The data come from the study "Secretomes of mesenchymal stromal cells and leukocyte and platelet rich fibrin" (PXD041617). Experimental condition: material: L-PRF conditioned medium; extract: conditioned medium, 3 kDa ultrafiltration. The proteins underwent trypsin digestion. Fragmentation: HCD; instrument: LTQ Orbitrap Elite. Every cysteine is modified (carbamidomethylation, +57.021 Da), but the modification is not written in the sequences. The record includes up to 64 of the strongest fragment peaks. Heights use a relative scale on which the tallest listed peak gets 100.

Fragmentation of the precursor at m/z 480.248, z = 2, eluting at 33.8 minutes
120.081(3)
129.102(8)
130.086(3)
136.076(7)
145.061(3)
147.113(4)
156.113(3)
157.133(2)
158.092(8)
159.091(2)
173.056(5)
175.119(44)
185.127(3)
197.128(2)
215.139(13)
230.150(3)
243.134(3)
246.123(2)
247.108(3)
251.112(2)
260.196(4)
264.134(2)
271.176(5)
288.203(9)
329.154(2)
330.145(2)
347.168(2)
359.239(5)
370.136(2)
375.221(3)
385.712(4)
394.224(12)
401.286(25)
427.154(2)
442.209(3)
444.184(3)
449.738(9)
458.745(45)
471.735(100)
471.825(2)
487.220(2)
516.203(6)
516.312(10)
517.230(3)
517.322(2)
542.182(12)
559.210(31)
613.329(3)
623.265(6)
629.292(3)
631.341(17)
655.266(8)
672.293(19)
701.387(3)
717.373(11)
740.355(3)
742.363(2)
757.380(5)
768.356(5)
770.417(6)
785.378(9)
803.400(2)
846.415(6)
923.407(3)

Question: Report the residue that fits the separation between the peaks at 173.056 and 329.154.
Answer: The spacing comes out at 156.098. That corresponds to arginine (R), residue mass 156.101.

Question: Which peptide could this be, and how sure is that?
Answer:
1) [Carbamyl]-ERDDILR - 85%

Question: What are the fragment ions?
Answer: 471.74 -> prec-NH3++; 175.12 -> y(1)+; 559.21 -> b(4)+; 401.29 -> y(3)+; 672.29 -> b(5)+; 631.34 -> y(5)+; 542.18 -> b(4)-NH3+; 394.22 -> y(6)++; 516.31 -> y(4)+; 785.38 -> b(6)+; 288.20 -> y(2)+; 655.27 -> b(5)-NH3+; 158.09 -> y(1)-NH3+; 770.42 -> y(6)-NH3+; 271.18 -> y(2)-NH3+; 768.36 -> b(6)-NH3+; 757.38 -> a(6)+; 173.06 -> b(1)+; 385.71 -> y(6)-NH3++; 444.18 -> b(3)+; 145.06 -> a(1)+; 613.33 -> y(5)-H2O+; 329.15 -> b(2)+; 427.15 -> b(3)-NH3+

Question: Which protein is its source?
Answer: Vinculin (VCL, P18206), residues 427 to 433.

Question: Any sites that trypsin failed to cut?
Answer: Yes: after R2 (1 in all).

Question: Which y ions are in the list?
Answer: y1, y2, y3, y4, y5 and y6.

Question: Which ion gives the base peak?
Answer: The peak at m/z 471.735 belongs to prec-NH3++, i.e. the whole peptide after loss of ammonia.